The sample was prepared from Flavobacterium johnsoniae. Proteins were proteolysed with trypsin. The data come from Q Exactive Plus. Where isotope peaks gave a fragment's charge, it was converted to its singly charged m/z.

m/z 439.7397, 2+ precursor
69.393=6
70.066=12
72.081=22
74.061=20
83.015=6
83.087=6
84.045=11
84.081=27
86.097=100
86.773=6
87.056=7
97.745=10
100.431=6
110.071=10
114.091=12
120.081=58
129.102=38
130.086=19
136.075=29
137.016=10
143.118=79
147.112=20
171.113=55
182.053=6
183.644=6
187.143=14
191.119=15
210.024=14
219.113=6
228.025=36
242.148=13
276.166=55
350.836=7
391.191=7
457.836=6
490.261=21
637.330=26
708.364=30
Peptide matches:
  GLAFVDTR (99%)
PTMs: none
Elemental formula: C39H63N11O12
Bonds covered: 5 of 7
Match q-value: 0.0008
Protein match: G-D-S-L family lipolytic protein (SAMN05444388_10812, A0A1M5R563)
Species: Flavobacterium johnsoniae
Observed mass: 877.465 Da
Residues the ladder does not order: G1-L2, T7-R8
Labelled peaks: {"72.08": "imm V", "74.06": "imm T", "86.10": "imm L/I", "120.08": "imm F", "143.12": "a2", "171.11": "b2", "191.12": "internal AF-CO", "219.11": "internal AF", "242.15": "b3", "276.17": "y2", "391.19": "y3", "490.26": "y4", "637.33": "y5", "708.36": "y6"}